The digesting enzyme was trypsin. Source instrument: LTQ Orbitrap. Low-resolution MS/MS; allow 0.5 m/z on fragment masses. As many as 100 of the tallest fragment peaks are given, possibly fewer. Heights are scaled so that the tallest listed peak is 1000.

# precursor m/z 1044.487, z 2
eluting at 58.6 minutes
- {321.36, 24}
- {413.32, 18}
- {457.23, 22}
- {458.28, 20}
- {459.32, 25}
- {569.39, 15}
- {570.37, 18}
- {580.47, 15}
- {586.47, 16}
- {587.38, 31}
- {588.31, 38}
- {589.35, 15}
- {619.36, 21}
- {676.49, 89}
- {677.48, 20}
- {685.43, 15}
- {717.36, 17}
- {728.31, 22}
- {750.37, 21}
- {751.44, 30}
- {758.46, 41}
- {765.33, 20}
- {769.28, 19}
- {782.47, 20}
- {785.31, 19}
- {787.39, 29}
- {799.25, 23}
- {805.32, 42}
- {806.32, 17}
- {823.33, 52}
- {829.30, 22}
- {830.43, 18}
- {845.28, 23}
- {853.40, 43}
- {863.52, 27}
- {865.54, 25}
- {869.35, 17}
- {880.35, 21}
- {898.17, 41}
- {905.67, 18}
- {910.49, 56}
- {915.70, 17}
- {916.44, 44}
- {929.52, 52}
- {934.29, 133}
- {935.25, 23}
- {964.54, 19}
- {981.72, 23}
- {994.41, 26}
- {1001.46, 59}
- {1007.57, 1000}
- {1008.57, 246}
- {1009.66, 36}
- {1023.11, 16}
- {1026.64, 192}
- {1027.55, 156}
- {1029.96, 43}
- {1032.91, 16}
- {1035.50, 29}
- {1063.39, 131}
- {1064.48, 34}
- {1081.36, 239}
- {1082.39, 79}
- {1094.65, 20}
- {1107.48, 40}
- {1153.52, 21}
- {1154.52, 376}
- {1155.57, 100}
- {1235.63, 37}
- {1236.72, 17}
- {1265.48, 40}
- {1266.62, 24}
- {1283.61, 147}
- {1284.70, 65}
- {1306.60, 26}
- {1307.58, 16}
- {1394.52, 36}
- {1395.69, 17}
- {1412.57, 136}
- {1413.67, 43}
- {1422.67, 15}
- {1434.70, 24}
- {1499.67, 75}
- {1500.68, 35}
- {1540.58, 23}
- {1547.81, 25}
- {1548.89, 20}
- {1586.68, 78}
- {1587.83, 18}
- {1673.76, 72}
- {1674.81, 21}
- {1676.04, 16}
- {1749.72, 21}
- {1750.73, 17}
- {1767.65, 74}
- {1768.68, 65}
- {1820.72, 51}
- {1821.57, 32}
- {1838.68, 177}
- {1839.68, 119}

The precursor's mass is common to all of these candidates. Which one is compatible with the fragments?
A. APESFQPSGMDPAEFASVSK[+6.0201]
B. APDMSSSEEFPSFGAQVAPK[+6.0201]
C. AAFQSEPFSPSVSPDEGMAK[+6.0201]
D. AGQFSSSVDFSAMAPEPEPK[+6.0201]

B. Count of matched b and y ions: 3 for A, 21 for B, 4 for C and 5 for D.

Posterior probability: 0.99
Peak identities: y3 at 321.36; y6 at 619.36; y7 at 676.49; y8 at 823.33; y9 at 910.49; y10 at 1007.57; y11 at 1154.52; y12 at 1283.61; y14 at 1499.67; y14^2+ at 750.37; y15 at 1586.68; y16 at 1673.76; b9 at 934.29; b10 at 1081.36; b12 at 1265.48; b15 at 1540.58; b17 at 1767.65; b18 at 1838.68; b8-H2O at 787.39; b9-H2O at 916.44; b10-H2O at 1063.39; b17-H2O at 1749.72; b18-H2O at 1820.72; y13 or b13 at 1412.57; p-H2O^2+ at 1035.50; y7 isotope at 677.48; b9 isotope at 935.25; y10 isotope at 1008.57; b10-H2O isotope at 1064.48; b10 isotope at 1082.39; y11 isotope at 1155.57; y12 isotope at 1284.70; y14 isotope at 1500.68; y15 isotope at 1587.83; y16 isotope at 1674.81; b17 isotope at 1768.68; b18 isotope at 1839.68